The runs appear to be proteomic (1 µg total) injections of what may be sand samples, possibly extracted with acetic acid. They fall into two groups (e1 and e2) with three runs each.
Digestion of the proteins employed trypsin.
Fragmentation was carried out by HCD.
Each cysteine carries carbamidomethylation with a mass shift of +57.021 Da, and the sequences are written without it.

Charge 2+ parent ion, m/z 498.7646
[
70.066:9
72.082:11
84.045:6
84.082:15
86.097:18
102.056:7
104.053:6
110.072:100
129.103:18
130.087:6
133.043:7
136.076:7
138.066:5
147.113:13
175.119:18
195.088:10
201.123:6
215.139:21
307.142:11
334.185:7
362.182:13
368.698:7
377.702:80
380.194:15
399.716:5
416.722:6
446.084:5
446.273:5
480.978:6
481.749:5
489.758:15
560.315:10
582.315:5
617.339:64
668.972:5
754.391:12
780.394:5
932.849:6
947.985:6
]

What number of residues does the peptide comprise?
Peptide length = 9 residues.

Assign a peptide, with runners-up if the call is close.
ELHGNATVR, 0.98

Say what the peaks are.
[(175.119, "y1+"), (446.273, "y4+"), (560.315, "y5+"), (617.339, "y6+"), (754.391, "y7+"), (377.702, "y7++"), (380.194, "b3+"), (368.698, "y7-H2O++"), (362.182, "b3-H2O+"), (102.056, "a1+"), (215.139, "a2+"), (489.758, "p-H2O++"), (195.088, "int(HG)"), (201.123, "int(TV)"), (72.082, "imm V"), (84.045, "imm E-H2O"), (86.097, "imm L/I"), (110.072, "imm H")]

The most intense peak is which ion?
The annotation at m/z 110.072 is imm H, which stands for the immonium ion of histidine.

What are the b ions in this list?
b3.